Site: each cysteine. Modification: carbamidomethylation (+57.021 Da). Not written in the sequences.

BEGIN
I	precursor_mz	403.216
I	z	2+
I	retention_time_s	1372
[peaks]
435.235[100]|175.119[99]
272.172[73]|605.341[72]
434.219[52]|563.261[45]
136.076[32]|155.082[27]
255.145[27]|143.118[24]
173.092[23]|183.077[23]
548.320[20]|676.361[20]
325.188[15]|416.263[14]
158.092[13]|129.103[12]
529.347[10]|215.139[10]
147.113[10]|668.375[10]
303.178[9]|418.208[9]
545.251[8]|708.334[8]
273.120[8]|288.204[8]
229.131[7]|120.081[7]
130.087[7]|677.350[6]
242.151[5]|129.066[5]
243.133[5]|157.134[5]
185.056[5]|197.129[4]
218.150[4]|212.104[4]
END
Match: EAGLYPR
Confidence: 0.90
Could also be: M(+15.99)ELLGAR [0.05]
PTMs: none
Intensity explained: 60%
Backbone bonds with an ion: 5 of 6
Observed mass: 804.417 Da
Order not shown by the fragments: E1-A2
Ion assignments under the best match:
129.066 int(AG)
136.076 immonium Y
158.092 y(1)-NH3
173.092 a(2)
175.119 y(1)
183.077 b(2)-H2O
242.151 int(AGL)
255.145 y(2)-NH3
272.172 y(2)
303.178 y(5)^2+
418.208 y(3)-NH3
435.235 y(3)
548.320 y(4)
605.341 y(5)

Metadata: Taxon: Moorella thermoacetica ATCC 39073. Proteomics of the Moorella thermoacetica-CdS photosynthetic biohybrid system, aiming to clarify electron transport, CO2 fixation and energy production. Recorded for this sample: strain: ATCC 39073. Proteolytic enzyme: trypsin. Note that the data were acquired on Orbitrap Fusion Lumos with HCD fragmentation.